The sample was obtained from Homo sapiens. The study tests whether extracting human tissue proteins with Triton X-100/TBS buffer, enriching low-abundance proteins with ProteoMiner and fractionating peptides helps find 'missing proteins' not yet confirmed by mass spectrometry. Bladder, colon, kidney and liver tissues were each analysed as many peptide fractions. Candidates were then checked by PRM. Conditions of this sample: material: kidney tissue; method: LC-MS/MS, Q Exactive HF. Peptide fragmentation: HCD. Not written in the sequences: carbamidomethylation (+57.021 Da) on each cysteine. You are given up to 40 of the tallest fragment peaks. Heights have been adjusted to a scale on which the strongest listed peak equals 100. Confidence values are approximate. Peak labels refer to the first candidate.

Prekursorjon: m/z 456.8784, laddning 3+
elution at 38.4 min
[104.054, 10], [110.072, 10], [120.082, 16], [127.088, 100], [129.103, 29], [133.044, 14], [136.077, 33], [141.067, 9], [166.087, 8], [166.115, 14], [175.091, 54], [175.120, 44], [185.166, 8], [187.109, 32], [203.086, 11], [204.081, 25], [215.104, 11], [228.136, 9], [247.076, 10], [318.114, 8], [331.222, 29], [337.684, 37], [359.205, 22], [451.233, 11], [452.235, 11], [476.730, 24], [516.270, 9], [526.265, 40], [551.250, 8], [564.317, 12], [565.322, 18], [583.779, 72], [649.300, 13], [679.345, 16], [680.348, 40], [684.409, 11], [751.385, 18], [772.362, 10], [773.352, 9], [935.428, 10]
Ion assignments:
y1 +R	175.120
y2 +R	331.222
y2²⁺	166.115
y5²⁺ +EVD	337.684
y7²⁺ +YD	476.730
y8²⁺ +V	526.265
y9²⁺ +D	583.779
y10²⁺ +M	649.300
b2 +AM	203.086
b3 +D	318.114
y6-NH3	772.362
y7-NH3	935.428
a2	175.091
int(DV-CO)	187.109
int(DV)	215.104
int(MD)	247.076
imm M	104.054
imm Y	136.077
Peptide call: AMDVYDEVDRR
Probability correct: 0.99
Mods: none | Calculated monoisotopic mass: 1367.6140 Da | Bond coverage: 7 of 10 | Measured neutral mass: 1367.613 Da | Order not fixed by the main ion series: Y5-D6, E7-D9